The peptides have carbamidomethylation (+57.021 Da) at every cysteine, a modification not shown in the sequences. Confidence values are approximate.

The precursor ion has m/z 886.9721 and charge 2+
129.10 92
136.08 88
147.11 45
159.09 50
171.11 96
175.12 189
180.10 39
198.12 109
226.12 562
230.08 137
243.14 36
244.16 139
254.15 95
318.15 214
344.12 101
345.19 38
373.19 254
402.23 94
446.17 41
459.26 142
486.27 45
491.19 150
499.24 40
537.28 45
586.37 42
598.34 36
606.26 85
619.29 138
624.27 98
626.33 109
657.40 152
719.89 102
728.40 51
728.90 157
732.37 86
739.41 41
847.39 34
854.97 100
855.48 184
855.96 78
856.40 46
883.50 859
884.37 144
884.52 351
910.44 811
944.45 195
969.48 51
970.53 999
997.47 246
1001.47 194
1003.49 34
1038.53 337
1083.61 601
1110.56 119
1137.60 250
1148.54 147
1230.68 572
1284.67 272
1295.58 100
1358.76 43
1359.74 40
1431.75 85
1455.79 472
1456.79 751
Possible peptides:
* LGM(+15.99)PQFLSPEAQGLLR | very high
Mods: oxidation on M3; Share of listed intensity explained: 48%; From protein: non-specific serine/threonine protein kinase (MEDL_26216, A0A8S3RZG8); Organism: Mytilus edulis; Measured neutral mass: 1771.930 Da; Residues whose order the peaks leave open: L1-G2, P4-Q5, P9-E10, Q12-L15
Fragment annotation: 175.12 -> y1 | 586.37 -> y5 | 657.40 -> y6 | 883.50 -> y8 | 970.53 -> y9 | 1083.61 -> y10 | 1230.68 -> y11 | 1455.79 -> y13 | 728.40 -> y13²⁺ | 171.11 -> b2 | 318.15 -> b3 | 719.89 -> y13-NH3²⁺ | 254.15 -> b3-CH4SO | 626.33 -> b6-CH4SO | 739.41 -> b7-CH4SO | 969.48 -> b9-H2O | 854.97 -> prec-CH4SO²⁺ | 373.19 -> int PQF | 486.27 -> int PQFL | 1456.79 -> y13 13C

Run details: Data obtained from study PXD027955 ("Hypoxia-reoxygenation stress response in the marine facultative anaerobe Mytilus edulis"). The specimen is from Mytilus edulis. Recorded for this sample: material: digestive gland mitochondria; extract: phosphoprotein enrichment; treatment: normoxic control. Digest: trypsin. Acquisition was done on Q Exactive.